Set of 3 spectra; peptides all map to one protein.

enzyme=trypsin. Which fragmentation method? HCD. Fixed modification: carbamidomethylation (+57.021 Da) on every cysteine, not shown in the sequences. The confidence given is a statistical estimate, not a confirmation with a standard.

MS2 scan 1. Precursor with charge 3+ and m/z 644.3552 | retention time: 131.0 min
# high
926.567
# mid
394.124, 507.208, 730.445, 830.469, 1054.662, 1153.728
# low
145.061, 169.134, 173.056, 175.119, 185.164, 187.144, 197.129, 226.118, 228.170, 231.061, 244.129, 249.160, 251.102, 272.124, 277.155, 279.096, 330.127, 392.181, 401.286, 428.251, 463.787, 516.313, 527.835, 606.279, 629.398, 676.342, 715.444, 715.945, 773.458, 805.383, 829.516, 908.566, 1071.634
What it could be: {"DGVDDYIVKPVTLDLLR": 0.99}
Annotated peaks:
m/z 175.119: y1
m/z 401.286: y3
m/z 516.313: y4
m/z 629.398: y5
m/z 730.445: y6
m/z 829.516: y7
m/z 926.567: y8
m/z 463.787: y8++
m/z 1054.662: y9
m/z 527.835: y9++
m/z 1153.728: y10
m/z 715.444: y12++
m/z 830.469: y14++
m/z 173.056: b2
m/z 272.124: b3
m/z 145.061: a2
m/z 244.129: a3
m/z 169.134: PV-CO internal
m/z 197.129: PV internal
m/z 228.170: VK internal
m/z 231.061: DD internal
m/z 249.160: YI-CO internal
m/z 251.102: DY-CO internal
m/z 277.155: YI internal
m/z 279.096: DY internal
m/z 330.127: VDD internal
m/z 392.181: DYI internal
m/z 394.124: DDY internal
m/z 507.208: DDYI internal
m/z 715.945: y12++ M+1

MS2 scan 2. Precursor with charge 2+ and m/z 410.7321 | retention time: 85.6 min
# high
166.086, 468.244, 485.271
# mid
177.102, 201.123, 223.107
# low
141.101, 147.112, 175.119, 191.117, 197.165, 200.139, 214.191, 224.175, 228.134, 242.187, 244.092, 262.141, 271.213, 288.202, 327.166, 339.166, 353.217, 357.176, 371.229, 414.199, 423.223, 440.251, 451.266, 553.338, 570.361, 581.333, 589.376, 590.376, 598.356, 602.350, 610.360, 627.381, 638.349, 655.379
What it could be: {"KIENLGF": 0.99}
Annotated peaks:
m/z 166.086: y1
m/z 223.107: y2
m/z 242.187: b2
m/z 371.229: b3
m/z 485.271: b4
m/z 598.356: b5
m/z 655.379: b6
m/z 224.175: b2-H2O
m/z 353.217: b3-H2O
m/z 468.244: b4-NH3
m/z 581.333: b5-NH3
m/z 638.349: b6-NH3
m/z 214.191: a2
m/z 570.361: a5
m/z 627.381: a6
m/z 200.139: NL-CO internal
m/z 228.134: NL internal
m/z 244.092: EN internal
m/z 339.166: IEN-H2O internal
m/z 357.176: IEN internal
m/z 414.199: ENLG internal

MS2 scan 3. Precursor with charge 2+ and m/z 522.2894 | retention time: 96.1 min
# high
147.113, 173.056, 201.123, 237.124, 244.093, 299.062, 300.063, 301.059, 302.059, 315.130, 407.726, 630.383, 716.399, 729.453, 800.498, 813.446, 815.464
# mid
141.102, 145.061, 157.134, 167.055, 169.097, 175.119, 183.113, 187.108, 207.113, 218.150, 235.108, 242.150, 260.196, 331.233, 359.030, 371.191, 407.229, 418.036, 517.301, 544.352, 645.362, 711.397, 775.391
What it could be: {"DGAAVLQELK": 0.99}
Annotated peaks:
m/z 147.113: y1
m/z 260.196: y2
m/z 517.301: y4
m/z 630.383: y5
m/z 729.453: y6
m/z 173.056: b2
m/z 244.093: b3
m/z 315.130: b4
m/z 145.061: a2
m/z 242.150: AAV internal
m/z 371.191: LQE internal

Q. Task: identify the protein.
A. Response regulator (B9G79_02310, A0A1Z3N4T7, Bdellovibrio bacteriovorus).

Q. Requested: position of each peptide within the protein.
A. DGAAVLQELK (71-80), DGVDDYIVKPVTLDLLR (108-124), KIENLGF (126-132).

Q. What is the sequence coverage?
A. 26% of the protein: 34 of 132 residues.